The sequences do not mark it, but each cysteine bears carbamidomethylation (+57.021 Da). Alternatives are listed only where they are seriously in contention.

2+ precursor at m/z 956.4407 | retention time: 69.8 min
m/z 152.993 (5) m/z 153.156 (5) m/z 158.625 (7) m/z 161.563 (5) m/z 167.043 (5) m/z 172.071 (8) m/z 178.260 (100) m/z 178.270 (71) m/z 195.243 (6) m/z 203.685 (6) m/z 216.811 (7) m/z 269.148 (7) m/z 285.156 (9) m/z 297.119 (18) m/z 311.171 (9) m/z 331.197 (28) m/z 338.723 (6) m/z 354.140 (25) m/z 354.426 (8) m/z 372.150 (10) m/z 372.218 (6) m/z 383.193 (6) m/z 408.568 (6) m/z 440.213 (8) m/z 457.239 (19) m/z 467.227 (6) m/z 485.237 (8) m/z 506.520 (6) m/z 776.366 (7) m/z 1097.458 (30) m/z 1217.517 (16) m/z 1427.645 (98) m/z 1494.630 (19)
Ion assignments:
1427.645,y12
331.197,y3
354.140,b4-18
457.239,a5
297.119,b3-18
1217.517,y10
372.150,b4
285.156,internal NGL
485.237,b5
467.227,b5-18
ID: EANGLPLMESNYFDPSK (90%)
Residues whose order the peaks leave open: E1-G4, P6-L7, M8-D14, P15-K17

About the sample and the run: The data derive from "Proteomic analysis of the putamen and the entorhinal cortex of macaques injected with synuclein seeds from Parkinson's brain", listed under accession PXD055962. Experimental condition: organism: Papio (baboon). Proteolysis: trypsin. MS/MS on Orbitrap Fusion Lumos, fragmentation by HCD.